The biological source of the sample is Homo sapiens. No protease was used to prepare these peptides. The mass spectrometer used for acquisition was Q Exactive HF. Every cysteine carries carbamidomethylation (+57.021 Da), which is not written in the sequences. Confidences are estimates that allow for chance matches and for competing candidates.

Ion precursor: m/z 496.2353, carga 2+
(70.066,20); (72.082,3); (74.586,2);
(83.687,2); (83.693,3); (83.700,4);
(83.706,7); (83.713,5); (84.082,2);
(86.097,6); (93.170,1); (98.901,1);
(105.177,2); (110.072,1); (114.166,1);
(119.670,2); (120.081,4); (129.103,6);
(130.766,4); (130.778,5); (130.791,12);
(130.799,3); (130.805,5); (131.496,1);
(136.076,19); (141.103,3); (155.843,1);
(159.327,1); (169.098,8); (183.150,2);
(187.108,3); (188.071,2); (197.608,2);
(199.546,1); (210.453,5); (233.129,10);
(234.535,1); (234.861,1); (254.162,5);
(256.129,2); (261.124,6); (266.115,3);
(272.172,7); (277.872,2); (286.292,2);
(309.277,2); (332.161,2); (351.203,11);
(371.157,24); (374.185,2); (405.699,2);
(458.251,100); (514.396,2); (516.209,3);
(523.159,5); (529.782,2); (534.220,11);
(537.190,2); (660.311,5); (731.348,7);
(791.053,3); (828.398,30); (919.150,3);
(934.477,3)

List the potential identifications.
YPASDPRW
Confidence: firm

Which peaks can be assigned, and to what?
458.251,y3
660.311,y5
731.348,y6
828.398,y7
261.124,b2
332.161,b3
534.220,b5
405.699,y7-H2O^2
516.209,b5-H2O
233.129,a2
141.103,internal-PA-CO
169.098,internal-PA
254.162,internal-PR
256.129,internal-PAS
371.157,internal-PASD
70.066,immonium P
136.076,immonium Y

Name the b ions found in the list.
b2, b3 and b5.

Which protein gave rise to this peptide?
Nuclear pore complex protein Nup133 (NUP133, Q8WUM0), residues 572 to 579.

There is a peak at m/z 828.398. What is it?
The ion at m/z 828.398 is y7, corresponding to the last 7 residues (PASDPRW), charge 1+.

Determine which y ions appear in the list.
y3, y5, y6 and y7.